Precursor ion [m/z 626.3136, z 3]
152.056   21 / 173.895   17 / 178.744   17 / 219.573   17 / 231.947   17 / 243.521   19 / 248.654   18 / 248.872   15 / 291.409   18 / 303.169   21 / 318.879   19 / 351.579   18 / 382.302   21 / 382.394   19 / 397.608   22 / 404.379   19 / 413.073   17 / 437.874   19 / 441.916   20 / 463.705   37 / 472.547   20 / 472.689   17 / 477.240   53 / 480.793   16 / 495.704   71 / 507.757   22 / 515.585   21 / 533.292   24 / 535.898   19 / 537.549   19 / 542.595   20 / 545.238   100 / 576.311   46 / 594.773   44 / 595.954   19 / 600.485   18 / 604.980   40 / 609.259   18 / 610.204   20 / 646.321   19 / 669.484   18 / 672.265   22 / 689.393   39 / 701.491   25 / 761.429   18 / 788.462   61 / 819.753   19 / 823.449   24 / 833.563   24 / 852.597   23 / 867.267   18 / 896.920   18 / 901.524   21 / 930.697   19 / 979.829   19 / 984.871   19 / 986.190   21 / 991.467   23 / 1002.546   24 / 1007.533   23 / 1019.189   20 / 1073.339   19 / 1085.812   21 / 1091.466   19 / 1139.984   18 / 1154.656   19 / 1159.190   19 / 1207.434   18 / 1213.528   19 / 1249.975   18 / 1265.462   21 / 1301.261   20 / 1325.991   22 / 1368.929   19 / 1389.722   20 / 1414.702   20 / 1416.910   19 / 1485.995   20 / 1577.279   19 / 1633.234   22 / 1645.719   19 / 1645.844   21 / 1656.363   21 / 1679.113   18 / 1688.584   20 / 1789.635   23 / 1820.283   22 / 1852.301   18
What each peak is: y5 477.240, y6 +V 576.311, y7 +L 689.393, y8 +V 788.462, b8++ 495.704, b9++ +V 545.238, b10++ +V 594.773, parent-CH4SO+++ 604.980
Likeliest peptide: M(ox)DKM(ox)TVHDVVLVGGSTR (90%)
Modifications: oxidation on M1 and oxidation on M4
Chemical formula: C77H133N23O27S2
Monoisotopic mass: 1875.9183 Da
Precursor mass error: +0.4 ppm
Intensity explained: 22%
Backbone bonds with an ion: 5 of 16
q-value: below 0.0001
Measured neutral mass: 1875.919 Da

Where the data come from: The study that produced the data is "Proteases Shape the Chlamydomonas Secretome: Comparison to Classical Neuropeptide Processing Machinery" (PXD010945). This sample is of Chlamydomonas reinhardtii origin. Digestion of the proteins employed trypsin. Instrument of acquisition: Orbitrap Fusion.